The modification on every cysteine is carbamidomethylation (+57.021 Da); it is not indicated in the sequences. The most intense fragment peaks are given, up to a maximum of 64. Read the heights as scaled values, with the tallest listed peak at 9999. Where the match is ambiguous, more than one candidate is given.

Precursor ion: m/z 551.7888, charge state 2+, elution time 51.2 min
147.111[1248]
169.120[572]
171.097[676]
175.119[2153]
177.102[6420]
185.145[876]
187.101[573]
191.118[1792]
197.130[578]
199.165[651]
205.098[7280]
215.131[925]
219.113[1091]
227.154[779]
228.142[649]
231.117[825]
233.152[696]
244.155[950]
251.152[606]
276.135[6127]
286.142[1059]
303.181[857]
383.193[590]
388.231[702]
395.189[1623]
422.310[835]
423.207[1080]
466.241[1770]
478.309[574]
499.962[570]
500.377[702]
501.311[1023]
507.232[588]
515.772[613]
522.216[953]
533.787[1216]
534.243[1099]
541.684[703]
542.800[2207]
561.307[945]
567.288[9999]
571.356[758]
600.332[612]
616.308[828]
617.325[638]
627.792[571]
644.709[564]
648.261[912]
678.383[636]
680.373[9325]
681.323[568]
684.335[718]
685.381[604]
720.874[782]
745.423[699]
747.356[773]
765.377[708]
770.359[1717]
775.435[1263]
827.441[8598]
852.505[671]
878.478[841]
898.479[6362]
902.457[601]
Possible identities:
  GFAFITYQR: near certain, 99%
Calculated mass: 1101.5607 Da | Precursor mass error: +2.1 ppm | Explained intensity: 60% | Bonds covered: 7 of 8 | Protein's organism: Toxoplasma gondii | Observed mass: 1101.563 Da | Order not fixed by the main ion series: G1-F2
Explained peaks: y(1) at 175.119, a(2) at 177.102, internal FA-CO at 191.118, b(2) at 205.098, internal FA at 219.113, b(3) at 276.135, y(2) at 303.181, b(4) at 423.207, y(3) at 466.241, y(4) at 567.288, y(5) at 680.373, y(6) at 827.441, y(7) at 898.479

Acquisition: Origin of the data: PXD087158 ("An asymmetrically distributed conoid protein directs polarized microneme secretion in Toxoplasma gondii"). Organism of origin: Toxoplasma gondii ME49. Proximity-labelling proteomics in Toxoplasma gondii to map protein neighbourhoods of the inner conoid. CF5-TurboID samples were compared with cytosolic TurboID controls, and N- and C-terminal ICAT TurboID fusions were compared with matching controls, with two to three biological replicates each. Recorded for this sample: extract: streptavidin enrichment of biotinylated proteins, in-gel tryptic digest. The digest was prepared with trypsin.